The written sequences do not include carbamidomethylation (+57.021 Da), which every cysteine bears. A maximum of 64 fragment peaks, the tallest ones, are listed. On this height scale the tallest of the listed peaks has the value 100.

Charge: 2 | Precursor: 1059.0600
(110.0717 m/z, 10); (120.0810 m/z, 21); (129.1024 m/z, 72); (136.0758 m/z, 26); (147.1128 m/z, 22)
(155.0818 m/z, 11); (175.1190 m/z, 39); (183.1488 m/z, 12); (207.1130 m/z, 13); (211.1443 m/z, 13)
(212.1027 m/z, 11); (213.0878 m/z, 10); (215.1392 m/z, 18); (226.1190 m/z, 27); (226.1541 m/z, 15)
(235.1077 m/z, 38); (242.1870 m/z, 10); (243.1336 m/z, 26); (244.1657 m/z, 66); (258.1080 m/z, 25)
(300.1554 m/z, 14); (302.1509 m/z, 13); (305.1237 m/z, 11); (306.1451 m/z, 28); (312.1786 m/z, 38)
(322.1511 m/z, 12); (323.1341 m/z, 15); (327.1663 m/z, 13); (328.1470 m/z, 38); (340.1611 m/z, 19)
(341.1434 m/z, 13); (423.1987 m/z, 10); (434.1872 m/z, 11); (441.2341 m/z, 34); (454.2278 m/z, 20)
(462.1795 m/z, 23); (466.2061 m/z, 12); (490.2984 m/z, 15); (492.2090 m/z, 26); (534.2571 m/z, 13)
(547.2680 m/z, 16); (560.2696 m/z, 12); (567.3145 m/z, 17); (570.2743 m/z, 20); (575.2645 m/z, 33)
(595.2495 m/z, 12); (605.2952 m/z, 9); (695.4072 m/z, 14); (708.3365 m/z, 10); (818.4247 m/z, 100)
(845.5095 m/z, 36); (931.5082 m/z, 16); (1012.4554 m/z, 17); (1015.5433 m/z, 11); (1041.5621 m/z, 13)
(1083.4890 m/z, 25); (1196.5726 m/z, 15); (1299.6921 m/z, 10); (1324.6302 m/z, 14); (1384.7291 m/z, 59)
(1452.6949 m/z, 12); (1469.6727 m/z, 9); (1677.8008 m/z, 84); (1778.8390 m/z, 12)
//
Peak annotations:
818.4247	y7
129.1024	y1-H2O
244.1657	y2
1384.7291	y12
235.1077	b2
575.2645	PGFCL internal
306.1451	b3
492.2090	b5
136.0758	immonium Y
258.1080	AAD internal
462.1795	PGFC internal
147.1128	y1
120.0810	immonium F
454.2278	PDQL internal
567.3145	PDQLL internal
931.5082	y8
226.1541	y2-H2O
300.1554	ADL internal
207.1130	a2
302.1509	PGF internal
341.1434	PDQ internal
1299.6921	b12
605.2952	b6
Assignment: YAAADLKPDQLLPGFCLPK (99%)
Matched intensity: 47% | Neutral mass: 2116.105 Da | Order not fixed by the main ion series: Y1-A2, A4-D5, P8-L11, P13-L17

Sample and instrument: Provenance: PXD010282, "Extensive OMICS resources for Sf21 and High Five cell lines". The study covers Spodoptera frugiperda and Trichoplusia ni. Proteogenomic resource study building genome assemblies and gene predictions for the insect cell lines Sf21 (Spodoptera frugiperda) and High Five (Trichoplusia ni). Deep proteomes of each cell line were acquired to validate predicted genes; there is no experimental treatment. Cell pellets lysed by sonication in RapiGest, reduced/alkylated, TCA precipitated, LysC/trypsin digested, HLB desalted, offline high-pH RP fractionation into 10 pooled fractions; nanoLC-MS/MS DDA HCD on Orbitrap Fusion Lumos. Sample conditions: strain: Sf21; material: cells; extract: tryptic peptides, high pH reversed-phase prefractionated; method: MaxQuant Andromeda peak list, HCD FTMS. Cleaved with trypsin. Charge deconvolution was applied to those fragments whose charge was readable.